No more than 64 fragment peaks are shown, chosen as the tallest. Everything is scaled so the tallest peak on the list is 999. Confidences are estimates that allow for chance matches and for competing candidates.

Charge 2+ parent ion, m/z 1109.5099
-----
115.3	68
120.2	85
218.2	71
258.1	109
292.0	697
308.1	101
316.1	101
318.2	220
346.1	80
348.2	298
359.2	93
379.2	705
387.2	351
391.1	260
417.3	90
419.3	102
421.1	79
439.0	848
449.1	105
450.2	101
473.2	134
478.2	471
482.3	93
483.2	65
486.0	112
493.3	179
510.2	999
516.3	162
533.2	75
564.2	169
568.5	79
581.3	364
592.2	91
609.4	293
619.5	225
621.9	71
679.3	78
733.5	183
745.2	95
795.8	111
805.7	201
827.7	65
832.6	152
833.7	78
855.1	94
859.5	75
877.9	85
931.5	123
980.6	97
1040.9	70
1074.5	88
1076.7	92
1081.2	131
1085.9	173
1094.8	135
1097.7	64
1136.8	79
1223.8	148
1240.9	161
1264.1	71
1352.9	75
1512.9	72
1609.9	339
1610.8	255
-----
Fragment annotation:
619.5  y5
733.5  y6 +N
832.6  y7 +V
931.5  y8 +V
1094.8  y9 +Y
1223.8  y10 +E
1352.9  y11 +E
1512.9  y12 +C(cam)
1609.9  y13 +P
805.7  y13^2+
855.1  y14^2+ +V
292.0  b2 +MC(cam)
439.0  b3 +F
510.2  b4 +A
609.4  b5 +V
421.1  b3-H2O
482.3  a4
581.3  a5
120.2  imm. F
833.7  y7 13C
1610.8  y13 13C
Candidates:
- MC(cam)FAVPC(cam)EEYVVNPIYAR 0.99
Formula: C99H148N24O28S3
Monoisotopic mass: 2217.0057 Da
Mass error: -0.2 ppm
Matched intensity: 48%
Bond coverage: 12 of 17
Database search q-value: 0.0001
Protein's organism: Methylorubrum extorquens
Observed mass: 2217.005 Da
Order not shown by the fragments: M1-C2, P14-R18

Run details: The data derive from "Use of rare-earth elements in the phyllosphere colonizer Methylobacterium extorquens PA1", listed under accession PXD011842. Sample organism: Methylorubrum extorquens PA1. The sample: strain: PA1; material: bacterial cells; setting: in planta (Arabidopsis thaliana phyllosphere). Enzymatic digestion was performed using trypsin. Precursors were fragmented using HCD; instrument: Orbitrap Fusion. MS2 resolution: low (0.5 m/z tolerance).